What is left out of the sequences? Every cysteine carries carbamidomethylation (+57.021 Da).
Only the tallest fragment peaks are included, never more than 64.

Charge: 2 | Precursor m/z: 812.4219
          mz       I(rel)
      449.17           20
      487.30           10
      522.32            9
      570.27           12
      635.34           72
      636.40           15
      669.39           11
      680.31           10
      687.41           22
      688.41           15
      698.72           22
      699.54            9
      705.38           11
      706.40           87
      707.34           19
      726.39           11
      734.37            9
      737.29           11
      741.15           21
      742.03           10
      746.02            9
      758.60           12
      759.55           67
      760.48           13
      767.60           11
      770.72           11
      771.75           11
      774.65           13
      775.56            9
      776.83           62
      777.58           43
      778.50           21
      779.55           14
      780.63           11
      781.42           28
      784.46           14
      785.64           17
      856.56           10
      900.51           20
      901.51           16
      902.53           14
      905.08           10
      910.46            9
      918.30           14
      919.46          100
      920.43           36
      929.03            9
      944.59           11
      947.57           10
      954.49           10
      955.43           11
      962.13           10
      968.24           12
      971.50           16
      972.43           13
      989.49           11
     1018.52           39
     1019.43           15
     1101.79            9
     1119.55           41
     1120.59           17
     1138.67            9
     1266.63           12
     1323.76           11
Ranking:
* AAGTGFTVNVAWNGPR[Label:13C(6)] (confidence 0.99)
Modified residues: a heavy SILAC label on R16 | Chemical formula: C66[13C]6H108N22O21 | Precursor mass error: +2.0 ppm | Explained intensity: 50% | Species: Homo sapiens | Precursor neutral mass: 1622.829 Da
Annotation: y4 (449.17), b6-H2O (487.30), y5 (635.34), y5 iso1 (636.40), b8-H2O (687.41), b8 (705.38), y6 (706.40), y6 iso1 (707.34), y15^2 (776.83), b10-H2O (900.51), y8 (919.46), y8 iso1 (920.43), b11-H2O (971.50), b11 (989.49), y9 (1018.52), y9 iso1 (1019.43), y10 (1119.55), y10 iso1 (1120.59), y11 (1266.63), y12 (1323.76)

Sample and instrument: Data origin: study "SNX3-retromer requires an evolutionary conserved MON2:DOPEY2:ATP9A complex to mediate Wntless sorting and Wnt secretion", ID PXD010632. The specimen is from Homo sapiens. The sample: strain: RPE-1; material: cell lysate; extract: GFP nanotrap immunoprecipitation; silac channels: GFP (light), GFP-SNX3 (medium), GFP-SNX12 (heavy). Digestion enzyme: trypsin. The instrument was LTQ Orbitrap Velos, and the fragmentation method was CID. Fragments were measured at unit resolution, so match them within 0.5 m/z.